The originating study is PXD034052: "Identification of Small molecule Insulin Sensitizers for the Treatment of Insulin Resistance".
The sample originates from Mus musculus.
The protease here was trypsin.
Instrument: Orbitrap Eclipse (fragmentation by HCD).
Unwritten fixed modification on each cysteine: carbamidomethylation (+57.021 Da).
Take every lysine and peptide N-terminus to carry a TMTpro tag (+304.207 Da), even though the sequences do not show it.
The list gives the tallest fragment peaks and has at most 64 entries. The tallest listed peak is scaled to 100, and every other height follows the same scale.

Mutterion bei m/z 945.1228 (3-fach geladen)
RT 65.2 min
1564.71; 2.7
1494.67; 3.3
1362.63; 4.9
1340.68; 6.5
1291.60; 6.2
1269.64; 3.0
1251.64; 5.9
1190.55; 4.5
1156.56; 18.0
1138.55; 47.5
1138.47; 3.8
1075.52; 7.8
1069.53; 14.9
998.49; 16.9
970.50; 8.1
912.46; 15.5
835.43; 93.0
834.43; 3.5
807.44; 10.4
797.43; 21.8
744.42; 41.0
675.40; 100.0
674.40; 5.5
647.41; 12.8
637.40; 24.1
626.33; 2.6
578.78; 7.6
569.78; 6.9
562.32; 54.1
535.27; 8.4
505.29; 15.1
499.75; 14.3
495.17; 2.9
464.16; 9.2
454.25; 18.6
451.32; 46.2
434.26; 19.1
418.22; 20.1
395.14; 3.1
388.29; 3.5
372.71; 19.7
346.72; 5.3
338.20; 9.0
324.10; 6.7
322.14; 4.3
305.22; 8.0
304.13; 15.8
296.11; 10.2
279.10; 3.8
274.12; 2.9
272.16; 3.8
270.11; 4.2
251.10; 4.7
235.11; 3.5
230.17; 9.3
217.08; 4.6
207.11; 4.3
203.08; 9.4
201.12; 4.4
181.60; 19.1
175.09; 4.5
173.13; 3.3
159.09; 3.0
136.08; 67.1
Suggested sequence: EAGICYASIAMATDYDCWK (high, 99%)
Modified residues: only the fixed ones
Matched intensity: 77%
Bond coverage: 18 of 18
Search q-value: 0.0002
Species: Mus musculus
Precursor neutral mass: 2832.347 Da
Order not fixed by the main ion series: none
Peak annotations: imm(Y) 136.08; imm(W) 159.09; int SI-CO 173.13; int AM-CO 175.09; int SI 201.12; int AM 203.08; int YA-CO 207.11; int TD 217.08; int YA 235.11; int DY-CO 251.10; int ASI 272.16; int IC 274.12; int DY 279.10; int CY-CO 296.11; int YAS-H2O 304.13; intact tag 305.22; int YAS 322.14; int CY 324.10; int CYA 395.14; b1 434.26; y1 451.32; int TDYD 495.17; b2 505.29; b3 562.32; y2 637.40; a4 647.41; b4 675.40; y3 797.43; a5 807.44; b5 835.43; y4 912.46; a6 970.50; b6 998.49; b7 1069.53; y5 1075.52; b8-H2O 1138.55; b8 1156.56; y6 1190.55; b9-H2O 1251.64; b9 1269.64; y7 1291.60; b10 1340.68; y8 1362.63; y10 1564.71